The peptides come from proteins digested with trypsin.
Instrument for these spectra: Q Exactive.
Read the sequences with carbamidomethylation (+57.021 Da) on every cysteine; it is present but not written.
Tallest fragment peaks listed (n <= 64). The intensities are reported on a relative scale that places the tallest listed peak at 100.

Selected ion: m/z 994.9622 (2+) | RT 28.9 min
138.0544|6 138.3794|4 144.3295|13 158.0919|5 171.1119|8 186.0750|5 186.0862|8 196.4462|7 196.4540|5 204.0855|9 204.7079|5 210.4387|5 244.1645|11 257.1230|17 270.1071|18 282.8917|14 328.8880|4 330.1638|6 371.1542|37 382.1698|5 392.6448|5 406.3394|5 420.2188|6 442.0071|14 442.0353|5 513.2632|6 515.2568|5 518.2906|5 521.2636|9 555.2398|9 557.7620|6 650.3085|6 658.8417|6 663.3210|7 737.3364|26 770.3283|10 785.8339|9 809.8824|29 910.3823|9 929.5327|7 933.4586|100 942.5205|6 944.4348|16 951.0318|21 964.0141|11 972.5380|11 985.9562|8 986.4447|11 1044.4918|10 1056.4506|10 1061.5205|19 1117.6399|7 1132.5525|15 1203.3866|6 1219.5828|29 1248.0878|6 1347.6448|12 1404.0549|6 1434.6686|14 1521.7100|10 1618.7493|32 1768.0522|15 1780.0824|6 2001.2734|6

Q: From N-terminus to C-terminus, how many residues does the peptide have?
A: 20 residues in total.

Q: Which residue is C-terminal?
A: The residue is arginine (R).

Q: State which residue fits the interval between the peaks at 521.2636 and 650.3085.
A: With a residue mass of 129.0426, glutamate (E) matches the gap of 129.0449.

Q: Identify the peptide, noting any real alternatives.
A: TPGDPSSQSAQPVSETTGSR (0.99)

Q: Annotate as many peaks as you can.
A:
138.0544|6[?] 138.3794|4[?] 144.3295|13[?] 158.0919|5[y1-NH3] 171.1119|8[a2] 186.0750|5[?] 186.0862|8[?] 196.4462|7[?] 196.4540|5[?] 204.0855|9[?] 204.7079|5[?] 210.4387|5[?] 244.1645|11[?] 257.1230|17[?] 270.1071|18[internal-PGD] 282.8917|14[?] 328.8880|4[?] 330.1638|6[?] 371.1542|37[b4] 382.1698|5[?] 392.6448|5[?] 406.3394|5[?] 420.2188|6[y4] 442.0071|14[?] 442.0353|5[?] 513.2632|6[?] 515.2568|5[?] 518.2906|5[?] 521.2636|9[y5] 555.2398|9[b6] 557.7620|6[?] 650.3085|6[y6] 658.8417|6[?] 663.3210|7[?] 737.3364|26[y7] 770.3283|10[b8] 785.8339|9[?] 809.8824|29[y16²⁺] 910.3823|9[b10-H2O] 929.5327|7[?] 933.4586|100[y9] 942.5205|6[?] 944.4348|16[y19²⁺] 951.0318|21[?] 964.0141|11[?] 972.5380|11[?] 985.9562|8[precursor-H2O²⁺] 986.4447|11[precursor-NH3²⁺] 1044.4918|10[y10-NH3] 1056.4506|10[b11] 1061.5205|19[y10] 1117.6399|7[?] 1132.5525|15[y11] 1203.3866|6[?] 1219.5828|29[y12] 1248.0878|6[?] 1347.6448|12[y13] 1404.0549|6[?] 1434.6686|14[y14] 1521.7100|10[y15] 1618.7493|32[y16] 1768.0522|15[?] 1780.0824|6[?] 2001.2734|6[?]

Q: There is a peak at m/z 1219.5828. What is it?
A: The ion observed at m/z 1219.5828 is y12. It represents the last 12 residues (SAQPVSETTGSR), charge 1+.

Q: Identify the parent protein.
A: Serrate, RNA effector molecule (SRRT, A0A671VFC3), residues 305 to 324.